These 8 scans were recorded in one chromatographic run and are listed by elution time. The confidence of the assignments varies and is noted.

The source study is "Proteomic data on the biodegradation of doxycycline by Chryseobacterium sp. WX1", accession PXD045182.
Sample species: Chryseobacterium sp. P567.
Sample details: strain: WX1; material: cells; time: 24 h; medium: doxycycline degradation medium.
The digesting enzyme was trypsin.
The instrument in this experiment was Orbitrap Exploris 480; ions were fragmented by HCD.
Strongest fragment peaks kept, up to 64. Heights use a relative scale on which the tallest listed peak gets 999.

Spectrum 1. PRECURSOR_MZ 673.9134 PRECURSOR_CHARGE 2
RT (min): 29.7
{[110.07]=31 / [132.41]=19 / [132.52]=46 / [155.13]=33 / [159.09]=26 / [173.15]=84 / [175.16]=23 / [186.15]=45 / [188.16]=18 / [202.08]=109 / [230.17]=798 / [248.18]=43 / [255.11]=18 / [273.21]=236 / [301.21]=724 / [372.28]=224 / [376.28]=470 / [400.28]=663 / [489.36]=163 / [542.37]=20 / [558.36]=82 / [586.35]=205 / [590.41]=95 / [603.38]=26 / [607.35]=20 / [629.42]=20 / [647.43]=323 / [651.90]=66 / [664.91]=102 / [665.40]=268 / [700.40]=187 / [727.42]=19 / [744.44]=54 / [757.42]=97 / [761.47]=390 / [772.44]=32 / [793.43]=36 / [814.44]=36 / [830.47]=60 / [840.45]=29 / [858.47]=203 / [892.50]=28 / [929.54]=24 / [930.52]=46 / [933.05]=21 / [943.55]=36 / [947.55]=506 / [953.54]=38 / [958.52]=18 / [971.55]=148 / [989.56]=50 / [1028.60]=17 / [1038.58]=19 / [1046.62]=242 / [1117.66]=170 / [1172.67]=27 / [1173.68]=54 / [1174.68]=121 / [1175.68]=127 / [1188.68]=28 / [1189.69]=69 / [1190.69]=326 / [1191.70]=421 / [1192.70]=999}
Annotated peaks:
| m/z | ion |
|---|---|
| 159.09 | imm(W) |
| 230.17 | tag ion |
| 273.21 | a1 |
| 301.21 | b1 |
| 372.28 | a2 |
| 376.28 | y1 |
| 400.28 | b2 |
| 489.36 | y2 |
| 558.36 | a3 |
| 586.35 | b3 |
| 590.41 | y3 |
| 629.42 | y4-18 |
| 647.43 | y4 |
| 664.91 | prec-18(2+) |
| 665.40 | prec-17(2+) |
| 700.40 | b4 |
| 744.44 | y5-17 |
| 757.42 | b5 |
| 761.47 | y5 |
| 830.47 | a6 |
| 840.45 | b6-18 |
| 858.47 | b6 |
| 929.54 | y6-18 |
| 930.52 | y6-17 |
| 943.55 | a7 |
| 947.55 | y6 |
| 953.54 | b7-18 |
| 971.55 | b7 |
| 1028.60 | y7-18 |
| 1046.62 | y7 |
Ranked matches:
#1 [TMT6plex]-AVWNGTIK[TMT6plex] (99%)
Mods: a TMT 6/10/11-plex tag on the N-terminus and a TMT 6/10/11-plex tag on K8; Matched intensity: 67%; Measured neutral mass: 1345.812 Da; Termini: one end was not made by the enzyme

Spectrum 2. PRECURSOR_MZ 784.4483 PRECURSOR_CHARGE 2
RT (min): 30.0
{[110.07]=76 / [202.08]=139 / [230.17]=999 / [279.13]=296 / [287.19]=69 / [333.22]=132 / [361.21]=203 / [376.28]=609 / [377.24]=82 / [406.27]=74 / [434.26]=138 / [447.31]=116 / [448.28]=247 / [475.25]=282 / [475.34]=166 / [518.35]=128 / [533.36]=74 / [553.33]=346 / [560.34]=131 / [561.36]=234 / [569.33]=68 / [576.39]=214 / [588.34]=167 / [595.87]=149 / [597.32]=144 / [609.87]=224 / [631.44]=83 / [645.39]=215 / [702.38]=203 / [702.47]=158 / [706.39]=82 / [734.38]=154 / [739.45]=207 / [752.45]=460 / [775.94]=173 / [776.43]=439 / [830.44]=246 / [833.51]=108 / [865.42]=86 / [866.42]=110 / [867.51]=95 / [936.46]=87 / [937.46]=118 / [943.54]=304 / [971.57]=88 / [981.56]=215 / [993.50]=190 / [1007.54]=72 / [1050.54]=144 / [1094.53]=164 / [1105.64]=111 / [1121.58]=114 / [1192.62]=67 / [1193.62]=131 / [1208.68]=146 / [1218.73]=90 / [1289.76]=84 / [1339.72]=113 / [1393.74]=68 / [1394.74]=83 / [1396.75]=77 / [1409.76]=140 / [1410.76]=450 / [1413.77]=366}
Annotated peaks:
| m/z | ion |
|---|---|
| 110.07 | imm(H) |
| 230.17 | tag ion |
| 287.19 | b1 |
| 376.28 | y1 |
| 406.27 | a2 |
| 434.26 | b2 |
| 447.31 | y2 |
| 518.35 | y3 |
| 569.33 | a3 |
| 597.32 | b3 |
| 631.44 | y4 |
| 702.47 | y5 |
| 706.39 | a4 |
| 734.38 | b4 |
| 833.51 | y6 |
| 865.42 | b5 |
| 866.42 | b5 13C |
| 936.46 | b6 |
| 937.46 | b6 13C |
Ranked matches:
#1 [TMT6plex]-GFYHMALAAK[TMT6plex] isolated at M+1 (99%)
Mods: a TMT 6/10/11-plex tag on the N-terminus and a TMT 6/10/11-plex tag on K10; Matched intensity: 29%; Measured neutral mass: 1566.882 Da (M+1 peak)

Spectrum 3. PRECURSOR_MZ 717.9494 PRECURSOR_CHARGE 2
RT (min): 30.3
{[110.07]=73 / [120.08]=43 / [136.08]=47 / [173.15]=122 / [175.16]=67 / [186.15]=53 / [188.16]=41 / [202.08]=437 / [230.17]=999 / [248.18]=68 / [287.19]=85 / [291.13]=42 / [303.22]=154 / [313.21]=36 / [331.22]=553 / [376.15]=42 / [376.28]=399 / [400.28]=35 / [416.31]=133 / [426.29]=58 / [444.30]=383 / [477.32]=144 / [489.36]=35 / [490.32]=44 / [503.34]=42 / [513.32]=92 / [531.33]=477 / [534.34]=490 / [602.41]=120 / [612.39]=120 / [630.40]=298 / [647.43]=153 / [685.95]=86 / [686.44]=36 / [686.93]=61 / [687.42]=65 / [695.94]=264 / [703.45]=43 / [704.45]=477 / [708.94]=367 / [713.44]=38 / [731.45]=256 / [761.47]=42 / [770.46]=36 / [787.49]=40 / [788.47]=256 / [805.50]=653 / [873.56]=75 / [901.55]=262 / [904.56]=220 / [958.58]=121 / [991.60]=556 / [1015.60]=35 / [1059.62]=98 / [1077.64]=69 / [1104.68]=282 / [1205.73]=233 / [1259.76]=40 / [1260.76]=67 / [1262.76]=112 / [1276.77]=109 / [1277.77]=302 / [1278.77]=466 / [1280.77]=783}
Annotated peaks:
| m/z | ion |
|---|---|
| 230.17 | tag ion |
| 303.22 | a1 |
| 331.22 | b1 |
| 376.28 | y1 |
| 416.31 | a2 |
| 426.29 | b2-18 |
| 444.30 | b2 |
| 477.32 | y2 |
| 503.34 | a3 |
| 513.32 | b3-18 |
| 531.33 | b3 |
| 534.34 | y3 |
| 602.41 | a4 |
| 612.39 | b4-18 |
| 630.40 | b4 |
| 647.43 | y4 |
| 686.44 | y5-18 |
| 687.42 | y5-17 |
| 703.45 | a5 |
| 704.45 | y5 |
| 708.94 | prec-18(2+) |
| 713.44 | b5-18 |
| 731.45 | b5 |
| 770.46 | b6-18 |
| 787.49 | y6-18 |
| 788.47 | b6 |
| 805.50 | y6 |
| 873.56 | a7 |
| 901.55 | b7 |
| 904.56 | y7 |
| 958.58 | b8 |
| 991.60 | y8 |
| 1059.62 | b9 |
| 1104.68 | y9 |
Ranked matches:
#1 [TMT6plex]-TISVTGLGTK[TMT6plex] (99%)
Mods: a TMT 6/10/11-plex tag on the N-terminus and a TMT 6/10/11-plex tag on K10; Matched intensity: 68%; Measured neutral mass: 1433.884 Da; Termini: one end was not made by the enzyme

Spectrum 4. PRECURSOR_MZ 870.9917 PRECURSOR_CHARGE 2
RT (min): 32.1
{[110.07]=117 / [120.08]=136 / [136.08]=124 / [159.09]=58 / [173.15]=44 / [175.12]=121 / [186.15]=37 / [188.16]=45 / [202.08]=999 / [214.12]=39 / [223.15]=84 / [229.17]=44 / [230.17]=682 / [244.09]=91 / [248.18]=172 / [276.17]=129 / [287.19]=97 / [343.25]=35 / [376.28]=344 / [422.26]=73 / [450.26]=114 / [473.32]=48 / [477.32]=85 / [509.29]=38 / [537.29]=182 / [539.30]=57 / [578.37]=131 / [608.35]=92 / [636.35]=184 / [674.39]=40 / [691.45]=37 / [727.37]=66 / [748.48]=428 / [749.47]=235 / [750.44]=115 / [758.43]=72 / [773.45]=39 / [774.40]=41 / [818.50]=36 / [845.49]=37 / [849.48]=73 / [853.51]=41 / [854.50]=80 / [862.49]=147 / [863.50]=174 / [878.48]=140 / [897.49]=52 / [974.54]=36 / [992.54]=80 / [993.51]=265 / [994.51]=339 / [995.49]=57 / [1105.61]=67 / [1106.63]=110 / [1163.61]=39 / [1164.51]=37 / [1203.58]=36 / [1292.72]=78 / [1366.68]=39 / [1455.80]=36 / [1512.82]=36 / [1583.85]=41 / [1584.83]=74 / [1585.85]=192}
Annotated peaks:
| m/z | ion |
|---|---|
| 136.08 | imm(Y) |
| 230.17 | tag ion |
| 287.19 | b1 |
| 376.28 | y1 |
| 422.26 | a2 |
| 450.26 | b2 |
| 477.32 | y2 |
| 509.29 | a3 |
| 537.29 | b3 |
| 578.37 | y3 |
| 608.35 | a4 |
| 636.35 | b4 |
| 691.45 | y4 |
| 748.48 | y5 |
| 845.49 | y6-18 |
| 862.49 | prec-17(2+) |
| 863.50 | y6 |
| 878.48 | b6 |
| 974.54 | y7-18 |
| 992.54 | y7 |
| 993.51 | b7 |
| 1105.61 | y8 |
| 1163.61 | b9 |
Ranked matches:
#1 [TMT6plex]-GYSVLEN[Deamidated]GLTTK[TMT6plex] (99%)
Mods: a TMT 6/10/11-plex tag on the N-terminus, deamidation on N7 and a TMT 6/10/11-plex tag on K12; Matched intensity: 46%; Measured neutral mass: 1739.969 Da

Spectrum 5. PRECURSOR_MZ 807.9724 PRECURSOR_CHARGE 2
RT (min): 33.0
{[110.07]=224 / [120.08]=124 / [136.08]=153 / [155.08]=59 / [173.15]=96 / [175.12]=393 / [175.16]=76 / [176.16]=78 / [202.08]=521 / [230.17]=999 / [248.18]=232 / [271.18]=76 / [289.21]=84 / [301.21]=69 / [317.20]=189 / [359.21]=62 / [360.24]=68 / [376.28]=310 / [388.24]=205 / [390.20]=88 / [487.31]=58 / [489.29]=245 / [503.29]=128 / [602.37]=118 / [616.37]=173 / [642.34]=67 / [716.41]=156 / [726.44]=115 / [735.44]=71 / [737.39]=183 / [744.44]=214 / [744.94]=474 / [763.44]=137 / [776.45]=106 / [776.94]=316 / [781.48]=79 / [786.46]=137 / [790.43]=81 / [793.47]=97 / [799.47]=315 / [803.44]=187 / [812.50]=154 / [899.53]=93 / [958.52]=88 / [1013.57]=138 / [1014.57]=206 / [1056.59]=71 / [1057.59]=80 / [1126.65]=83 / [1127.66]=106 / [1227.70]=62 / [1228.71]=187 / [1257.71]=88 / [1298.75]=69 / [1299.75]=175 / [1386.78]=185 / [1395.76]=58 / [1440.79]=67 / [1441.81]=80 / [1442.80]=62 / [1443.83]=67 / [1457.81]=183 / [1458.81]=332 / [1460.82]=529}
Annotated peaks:
| m/z | ion |
|---|---|
| 175.12 | y1 |
| 230.17 | tag ion |
| 271.18 | y2-17 |
| 289.21 | a1 |
| 317.20 | b1 |
| 360.24 | a2 |
| 388.24 | b2 |
| 489.29 | b3 |
| 602.37 | b4 |
| 716.41 | b5 |
| 803.44 | b6 |
| 812.50 | y8 |
| 899.53 | y9 |
| 1013.57 | y10 |
| 1056.59 | b9 |
| 1057.59 | b9 13C |
| 1126.65 | y11 |
| 1127.66 | y11 13C |
| 1227.70 | y12 |
| 1298.75 | y13 |
Ranked matches:
#1 [TMT6plex]-SATINSPGVLSALR (99%)
Mods: a TMT 6/10/11-plex tag on the N-terminus; Matched intensity: 33%; Measured neutral mass: 1613.930 Da; Termini: one end was not made by the enzyme

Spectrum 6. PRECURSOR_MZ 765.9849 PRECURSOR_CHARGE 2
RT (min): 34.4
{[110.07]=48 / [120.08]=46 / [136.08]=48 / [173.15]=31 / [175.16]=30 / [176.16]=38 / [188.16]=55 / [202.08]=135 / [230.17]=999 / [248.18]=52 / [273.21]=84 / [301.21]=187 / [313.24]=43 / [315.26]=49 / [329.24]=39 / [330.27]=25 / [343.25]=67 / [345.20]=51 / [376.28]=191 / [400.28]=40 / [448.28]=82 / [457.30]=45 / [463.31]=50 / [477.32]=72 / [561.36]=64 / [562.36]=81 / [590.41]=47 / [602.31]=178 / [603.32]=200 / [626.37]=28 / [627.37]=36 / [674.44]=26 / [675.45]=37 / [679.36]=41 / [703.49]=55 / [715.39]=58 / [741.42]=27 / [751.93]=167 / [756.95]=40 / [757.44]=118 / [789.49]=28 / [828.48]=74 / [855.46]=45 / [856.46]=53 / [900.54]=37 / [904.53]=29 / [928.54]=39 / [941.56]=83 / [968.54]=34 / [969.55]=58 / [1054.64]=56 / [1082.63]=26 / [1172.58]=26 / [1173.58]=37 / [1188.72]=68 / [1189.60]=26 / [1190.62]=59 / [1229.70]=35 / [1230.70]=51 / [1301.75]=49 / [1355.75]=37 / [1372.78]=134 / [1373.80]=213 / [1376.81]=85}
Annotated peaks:
| m/z | ion |
|---|---|
| 230.17 | tag ion |
| 315.26 | a1 |
| 343.25 | b1 |
| 376.28 | y1 |
| 400.28 | b2 |
| 457.30 | b3 |
| 477.32 | y2 |
| 590.41 | y3 |
| 703.49 | y4 |
| 715.39 | b6 |
| 828.48 | b7 |
| 941.56 | b8 |
| 1054.64 | b9 |
| 1188.72 | y10 |
Ranked matches:
#1 [TMT6plex]-LGGGSNILLTK[TMT6plex] (99%)
Mods: a TMT 6/10/11-plex tag on the N-terminus and a TMT 6/10/11-plex tag on K11; Matched intensity: 37%; Measured neutral mass: 1529.955 Da; Termini: one end was not made by the enzyme

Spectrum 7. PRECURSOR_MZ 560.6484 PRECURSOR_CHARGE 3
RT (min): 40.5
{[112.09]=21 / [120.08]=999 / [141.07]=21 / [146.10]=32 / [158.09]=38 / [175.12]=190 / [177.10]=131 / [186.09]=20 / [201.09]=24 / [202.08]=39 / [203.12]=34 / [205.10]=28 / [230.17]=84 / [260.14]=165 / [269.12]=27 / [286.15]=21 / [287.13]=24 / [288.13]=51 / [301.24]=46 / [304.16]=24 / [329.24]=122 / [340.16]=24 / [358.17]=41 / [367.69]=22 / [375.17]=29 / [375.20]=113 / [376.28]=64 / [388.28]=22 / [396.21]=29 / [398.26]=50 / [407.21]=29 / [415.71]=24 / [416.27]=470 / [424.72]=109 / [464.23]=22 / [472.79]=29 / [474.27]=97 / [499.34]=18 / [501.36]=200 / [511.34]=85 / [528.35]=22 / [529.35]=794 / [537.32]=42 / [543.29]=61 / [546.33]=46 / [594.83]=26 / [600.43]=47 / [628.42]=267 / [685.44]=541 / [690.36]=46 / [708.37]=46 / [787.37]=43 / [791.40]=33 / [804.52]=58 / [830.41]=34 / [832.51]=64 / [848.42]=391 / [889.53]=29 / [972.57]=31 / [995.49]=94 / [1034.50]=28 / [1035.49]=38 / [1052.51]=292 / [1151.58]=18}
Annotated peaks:
| m/z | ion |
|---|---|
| 112.09 | imm(R-17) |
| 120.08 | imm(F) |
| 158.09 | y1-17 |
| 175.12 | y1 |
| 177.10 | int GF-28 |
| 201.09 | int AE |
| 205.10 | int GF |
| 230.17 | tag ion |
| 286.15 | y2-18 |
| 287.13 | y2-17 |
| 301.24 | a1 |
| 304.16 | y2 |
| 329.24 | b1 |
| 358.17 | y3-17 |
| 375.17 | int GTFS[Dehydrated] |
| 375.20 | y3 |
| 388.28 | a2 |
| 396.21 | y7(2+) |
| 398.26 | b2-18 |
| 415.71 | y8-18(2+) |
| 416.27 | b2 |
| 424.72 | y8(2+) |
| 474.27 | y4 |
| 501.36 | a3 |
| 511.34 | b3-18 |
| 529.35 | b3 |
| 543.29 | y5 |
| 600.43 | a4 |
| 628.42 | b4 |
| 685.44 | b5 |
| 690.36 | y6 |
| 791.40 | y7 |
| 804.52 | a6 |
| 830.41 | y8-18 |
| 832.51 | b6 |
| 848.42 | y8 |
| 889.53 | b7 |
| 972.57 | b8-18 |
| 995.49 | y9 |
| 1034.50 | y10-18 |
| 1035.49 | y10-17 |
| 1052.51 | y10 |
| 1151.58 | y11 |
Ranked matches:
#1 [TMT6plex]-VSLVGFGTFS[Dehydrated]VAER (50%)
#2 [TMT6plex]-VSLVGFGT[Dehydrated]FSVAER (40%)
Too few site-determining ions to place the modification firmly.
Measured neutral mass: 1678.923 Da

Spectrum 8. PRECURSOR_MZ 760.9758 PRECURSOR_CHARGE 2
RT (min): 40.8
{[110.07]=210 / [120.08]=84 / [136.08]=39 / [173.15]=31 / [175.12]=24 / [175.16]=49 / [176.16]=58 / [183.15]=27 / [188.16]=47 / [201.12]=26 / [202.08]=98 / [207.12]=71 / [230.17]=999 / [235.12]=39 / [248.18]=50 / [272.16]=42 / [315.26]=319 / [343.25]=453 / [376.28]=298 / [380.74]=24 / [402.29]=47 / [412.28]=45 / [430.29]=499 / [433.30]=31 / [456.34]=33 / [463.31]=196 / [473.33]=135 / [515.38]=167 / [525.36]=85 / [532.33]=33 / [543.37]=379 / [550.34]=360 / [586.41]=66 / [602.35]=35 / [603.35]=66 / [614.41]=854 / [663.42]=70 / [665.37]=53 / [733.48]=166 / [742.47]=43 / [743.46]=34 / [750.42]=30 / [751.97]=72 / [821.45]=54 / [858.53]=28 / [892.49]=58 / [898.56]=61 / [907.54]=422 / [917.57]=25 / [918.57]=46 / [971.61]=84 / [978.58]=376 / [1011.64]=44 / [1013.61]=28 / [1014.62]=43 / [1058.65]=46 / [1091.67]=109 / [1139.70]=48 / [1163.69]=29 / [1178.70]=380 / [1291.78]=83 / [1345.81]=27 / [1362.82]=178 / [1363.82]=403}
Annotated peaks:
| m/z | ion |
|---|---|
| 120.08 | imm(F) |
| 201.12 | int SI |
| 230.17 | tag ion |
| 272.16 | int SIA |
| 315.26 | a1 |
| 343.25 | b1 |
| 376.28 | y1 |
| 380.74 | y5(2+) |
| 402.29 | a2 |
| 412.28 | b2-18 |
| 430.29 | b2 |
| 463.31 | y2 |
| 515.38 | a3 |
| 525.36 | b3-18 |
| 532.33 | y3-18 |
| 543.37 | b3 |
| 550.34 | y3 |
| 586.41 | a4 |
| 614.41 | b4 |
| 663.42 | y4 |
| 742.47 | y5-18 |
| 743.46 | b5-18 |
| 751.97 | prec-18(2+) |
| 858.53 | b6 |
| 907.54 | y6 |
| 971.61 | b7 |
| 978.58 | y7 |
| 1058.65 | b8 |
| 1091.67 | y8 |
| 1178.70 | y9 |
Ranked matches:
#1 [TMT6plex]-ISIAFPLSSK[TMT6plex] (99%)
Mods: a TMT 6/10/11-plex tag on the N-terminus and a TMT 6/10/11-plex tag on K10; Matched intensity: 73%; Measured neutral mass: 1519.937 Da; Termini: one end was not made by the enzyme